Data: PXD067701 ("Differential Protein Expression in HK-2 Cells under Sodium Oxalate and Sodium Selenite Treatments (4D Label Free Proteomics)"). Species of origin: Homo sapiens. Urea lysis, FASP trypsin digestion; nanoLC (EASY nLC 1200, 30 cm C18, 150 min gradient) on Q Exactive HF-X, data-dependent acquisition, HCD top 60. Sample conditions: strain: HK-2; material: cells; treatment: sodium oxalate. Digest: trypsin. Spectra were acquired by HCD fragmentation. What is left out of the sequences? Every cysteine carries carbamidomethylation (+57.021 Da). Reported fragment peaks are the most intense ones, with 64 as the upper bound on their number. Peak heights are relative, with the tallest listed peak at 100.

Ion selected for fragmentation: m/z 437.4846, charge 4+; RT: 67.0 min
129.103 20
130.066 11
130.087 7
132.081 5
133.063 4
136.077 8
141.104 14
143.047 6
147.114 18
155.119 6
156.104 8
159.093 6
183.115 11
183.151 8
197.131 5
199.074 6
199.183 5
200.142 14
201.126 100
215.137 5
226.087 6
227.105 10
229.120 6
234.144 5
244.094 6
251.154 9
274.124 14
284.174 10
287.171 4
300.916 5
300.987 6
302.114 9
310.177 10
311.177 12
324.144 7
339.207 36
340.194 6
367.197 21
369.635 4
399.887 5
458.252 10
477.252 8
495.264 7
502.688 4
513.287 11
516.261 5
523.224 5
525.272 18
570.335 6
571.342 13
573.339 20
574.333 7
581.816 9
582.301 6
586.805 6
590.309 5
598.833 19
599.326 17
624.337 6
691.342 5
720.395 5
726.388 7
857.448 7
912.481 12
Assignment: DIENILHWNVTQHK - 99%
Modified residues: none
Elemental formula: C78H119N23O23
Mass error: +13.9 ppm
Bond coverage: 8 of 13
Protein match: Cytoplasmic aconitate hydratase (ACO1, P21399)
Protein positions: 59-72
Species: Homo sapiens
Precursor neutral mass: 1745.909 Da
Order not fixed by the main ion series: D1-I2, E3-I5, N9-V10, T11-Q12
Interpreted peaks:
- y1-H2O, 129.103
- y1-NH3, 130.087
- y1, 147.114
- imm W, 159.093
- a2, 201.126
- b2, 229.120
- y2, 284.174
- y4, 513.287
- y8-H2O++, 516.261
- y8++, 525.272
- y9++, 581.816
- y6, 726.388
- y7, 912.481